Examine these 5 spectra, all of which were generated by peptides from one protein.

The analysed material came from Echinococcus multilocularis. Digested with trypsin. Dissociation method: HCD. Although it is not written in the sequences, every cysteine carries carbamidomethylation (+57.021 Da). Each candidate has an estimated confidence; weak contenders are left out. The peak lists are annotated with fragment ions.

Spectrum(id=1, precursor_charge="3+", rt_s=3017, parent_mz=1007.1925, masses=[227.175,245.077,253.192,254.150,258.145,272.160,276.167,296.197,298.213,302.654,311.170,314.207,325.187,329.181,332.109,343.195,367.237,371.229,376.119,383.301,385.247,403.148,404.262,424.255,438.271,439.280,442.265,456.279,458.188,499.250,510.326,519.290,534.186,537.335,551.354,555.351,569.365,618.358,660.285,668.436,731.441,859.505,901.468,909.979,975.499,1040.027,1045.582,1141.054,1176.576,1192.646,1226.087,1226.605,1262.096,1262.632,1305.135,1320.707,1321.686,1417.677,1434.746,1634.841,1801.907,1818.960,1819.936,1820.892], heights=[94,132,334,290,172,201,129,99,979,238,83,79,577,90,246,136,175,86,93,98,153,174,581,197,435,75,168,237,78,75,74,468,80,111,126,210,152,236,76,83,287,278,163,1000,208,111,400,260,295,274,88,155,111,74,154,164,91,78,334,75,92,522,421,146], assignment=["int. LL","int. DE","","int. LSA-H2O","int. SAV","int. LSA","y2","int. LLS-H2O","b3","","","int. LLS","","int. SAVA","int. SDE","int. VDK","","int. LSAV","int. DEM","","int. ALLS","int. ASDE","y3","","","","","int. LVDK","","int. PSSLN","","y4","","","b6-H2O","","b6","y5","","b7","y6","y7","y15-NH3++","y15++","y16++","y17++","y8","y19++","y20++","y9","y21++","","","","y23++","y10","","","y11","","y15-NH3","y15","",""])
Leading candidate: LALLSAVASDEMPSSLNQFWQLVDKTR [secure]

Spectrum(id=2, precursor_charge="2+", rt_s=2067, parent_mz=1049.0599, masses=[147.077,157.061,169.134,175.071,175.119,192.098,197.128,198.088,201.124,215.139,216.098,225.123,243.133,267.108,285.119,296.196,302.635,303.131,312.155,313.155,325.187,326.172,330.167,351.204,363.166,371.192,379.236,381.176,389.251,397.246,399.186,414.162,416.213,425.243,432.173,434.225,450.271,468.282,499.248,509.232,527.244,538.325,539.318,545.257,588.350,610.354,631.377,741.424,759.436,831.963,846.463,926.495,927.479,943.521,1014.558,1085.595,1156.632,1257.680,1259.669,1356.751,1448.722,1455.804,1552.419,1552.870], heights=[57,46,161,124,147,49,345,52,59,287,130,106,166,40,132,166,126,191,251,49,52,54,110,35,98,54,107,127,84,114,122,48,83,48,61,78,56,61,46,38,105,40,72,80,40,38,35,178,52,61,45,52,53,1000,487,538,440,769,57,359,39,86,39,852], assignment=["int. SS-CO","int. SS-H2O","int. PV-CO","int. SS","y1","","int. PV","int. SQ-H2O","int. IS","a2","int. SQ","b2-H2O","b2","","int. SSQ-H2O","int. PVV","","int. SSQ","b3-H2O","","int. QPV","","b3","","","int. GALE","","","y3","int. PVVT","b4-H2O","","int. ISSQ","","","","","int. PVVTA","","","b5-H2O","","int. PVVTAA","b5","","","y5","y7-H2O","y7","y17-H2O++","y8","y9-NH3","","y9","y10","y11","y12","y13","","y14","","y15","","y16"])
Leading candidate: EISSQPVVTAAAPSGALETLR [secure]

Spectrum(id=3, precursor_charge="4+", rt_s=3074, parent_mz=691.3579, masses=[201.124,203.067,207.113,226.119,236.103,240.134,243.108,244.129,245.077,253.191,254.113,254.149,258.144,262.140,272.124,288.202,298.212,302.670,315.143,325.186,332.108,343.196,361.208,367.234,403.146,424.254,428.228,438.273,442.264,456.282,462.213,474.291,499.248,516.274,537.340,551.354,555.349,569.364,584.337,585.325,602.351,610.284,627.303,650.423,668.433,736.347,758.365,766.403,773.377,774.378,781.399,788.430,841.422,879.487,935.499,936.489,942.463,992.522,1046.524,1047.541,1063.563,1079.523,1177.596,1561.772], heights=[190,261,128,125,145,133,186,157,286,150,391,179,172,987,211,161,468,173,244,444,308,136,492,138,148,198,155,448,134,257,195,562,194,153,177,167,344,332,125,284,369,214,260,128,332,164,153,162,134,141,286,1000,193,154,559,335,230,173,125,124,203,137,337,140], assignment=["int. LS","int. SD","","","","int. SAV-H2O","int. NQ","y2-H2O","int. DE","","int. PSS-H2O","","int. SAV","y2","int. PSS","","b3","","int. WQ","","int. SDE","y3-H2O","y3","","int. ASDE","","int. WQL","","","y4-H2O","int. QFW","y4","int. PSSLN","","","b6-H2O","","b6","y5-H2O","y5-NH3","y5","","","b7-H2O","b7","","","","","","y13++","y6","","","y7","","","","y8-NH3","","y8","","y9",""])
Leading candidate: LALLSAVASDEMPSSLNQFWQLVDK [secure]

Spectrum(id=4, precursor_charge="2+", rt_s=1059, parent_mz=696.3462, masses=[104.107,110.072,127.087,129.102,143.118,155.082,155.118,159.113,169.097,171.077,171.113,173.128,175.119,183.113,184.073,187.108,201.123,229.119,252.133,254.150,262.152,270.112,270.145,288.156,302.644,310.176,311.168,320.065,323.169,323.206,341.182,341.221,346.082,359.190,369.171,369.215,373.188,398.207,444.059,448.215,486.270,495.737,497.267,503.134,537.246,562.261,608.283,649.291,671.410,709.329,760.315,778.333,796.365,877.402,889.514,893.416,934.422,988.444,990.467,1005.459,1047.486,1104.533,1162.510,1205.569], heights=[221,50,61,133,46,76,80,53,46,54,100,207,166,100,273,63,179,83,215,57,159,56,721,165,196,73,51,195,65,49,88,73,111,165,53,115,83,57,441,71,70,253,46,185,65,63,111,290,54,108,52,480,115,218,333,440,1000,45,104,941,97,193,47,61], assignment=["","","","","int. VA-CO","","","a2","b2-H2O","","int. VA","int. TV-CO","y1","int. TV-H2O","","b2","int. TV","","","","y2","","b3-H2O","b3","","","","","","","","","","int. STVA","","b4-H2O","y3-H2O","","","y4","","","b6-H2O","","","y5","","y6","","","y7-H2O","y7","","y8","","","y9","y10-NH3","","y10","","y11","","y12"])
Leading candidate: VSTVAGVESNGESR [probable]
Likely also present: LDDGPPSTATCTR (2+, m/z 695.82): 229.119 (b2); 537.246 (y4); 608.283 (y5); 709.329 (y6); 796.365 (y7); 893.416 (y8); 990.467 (y9); 1047.486 (y10); 1162.510 (y11)

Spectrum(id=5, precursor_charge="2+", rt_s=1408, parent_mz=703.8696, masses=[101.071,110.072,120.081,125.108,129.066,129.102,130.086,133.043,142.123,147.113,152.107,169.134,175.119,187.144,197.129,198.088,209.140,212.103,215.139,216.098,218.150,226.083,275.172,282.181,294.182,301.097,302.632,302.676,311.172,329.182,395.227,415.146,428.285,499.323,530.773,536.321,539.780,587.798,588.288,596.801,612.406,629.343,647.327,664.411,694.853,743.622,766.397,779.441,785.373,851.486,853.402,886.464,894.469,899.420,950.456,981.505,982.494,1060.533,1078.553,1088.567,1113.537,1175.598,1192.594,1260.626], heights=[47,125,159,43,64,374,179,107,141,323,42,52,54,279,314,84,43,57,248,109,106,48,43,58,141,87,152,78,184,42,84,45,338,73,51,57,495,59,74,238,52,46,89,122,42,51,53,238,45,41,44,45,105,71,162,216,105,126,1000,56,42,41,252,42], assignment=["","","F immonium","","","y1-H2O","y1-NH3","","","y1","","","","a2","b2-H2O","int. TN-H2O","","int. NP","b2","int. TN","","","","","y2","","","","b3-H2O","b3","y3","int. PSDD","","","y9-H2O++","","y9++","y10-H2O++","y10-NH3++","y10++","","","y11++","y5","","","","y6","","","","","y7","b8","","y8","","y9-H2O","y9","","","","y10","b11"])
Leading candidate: LTNPSDDRITFK [secure]

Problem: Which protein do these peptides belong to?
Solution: Vesicle associated membrane protein vamp (EmuJ_001122200, A0A068YJK7).

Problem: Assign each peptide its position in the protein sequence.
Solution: LTNPSDDRITFK (33-44), VSTVAGVESNGESR (194-207), LALLSAVASDEMPSSLNQFWQLVDK (210-234), LALLSAVASDEMPSSLNQFWQLVDKTR (210-236), EISSQPVVTAAAPSGALETLR (291-311).

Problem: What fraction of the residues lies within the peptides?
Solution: The covered part amounts to 74 of 335 residues (22%).